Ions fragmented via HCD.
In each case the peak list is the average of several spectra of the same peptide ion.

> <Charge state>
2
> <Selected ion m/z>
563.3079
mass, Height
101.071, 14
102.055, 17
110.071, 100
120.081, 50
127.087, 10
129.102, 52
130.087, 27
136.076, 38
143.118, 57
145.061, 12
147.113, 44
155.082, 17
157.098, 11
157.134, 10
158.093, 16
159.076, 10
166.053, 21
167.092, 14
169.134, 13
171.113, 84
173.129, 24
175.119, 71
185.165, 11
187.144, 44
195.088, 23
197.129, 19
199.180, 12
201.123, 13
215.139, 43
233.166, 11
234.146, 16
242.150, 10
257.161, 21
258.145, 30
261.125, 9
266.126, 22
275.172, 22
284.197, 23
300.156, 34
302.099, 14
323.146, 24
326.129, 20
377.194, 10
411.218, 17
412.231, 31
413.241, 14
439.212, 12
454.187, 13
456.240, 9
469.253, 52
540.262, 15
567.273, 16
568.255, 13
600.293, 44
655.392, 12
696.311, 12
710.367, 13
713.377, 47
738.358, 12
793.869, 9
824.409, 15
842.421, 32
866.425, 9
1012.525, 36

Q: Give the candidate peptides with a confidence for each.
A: IGLELMGHQK 99%

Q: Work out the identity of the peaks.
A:
101.071 Imm-Q
102.055 Imm-E
110.071 Imm-H
129.102 y1-H2O
130.087 y1-NH3
143.118 a2
147.113 y1
167.092 GH-CO internal
171.113 b2
195.088 GH internal
257.161 y2-H2O
258.145 y2-NH3
266.126 HQ internal
275.172 y2
284.197 b3
300.156 GLE internal
323.146 GHQ internal
326.129 MGH internal
412.231 y3
413.241 b4
439.212 LMGH internal
454.187 MGHQ internal
469.253 y4
600.293 y5
713.377 y6
824.409 y7-H2O
842.421 y7
1012.525 y9

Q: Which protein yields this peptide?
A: Aspartate ammonia-lyase (aspA, P0AC38), residues 117 to 126.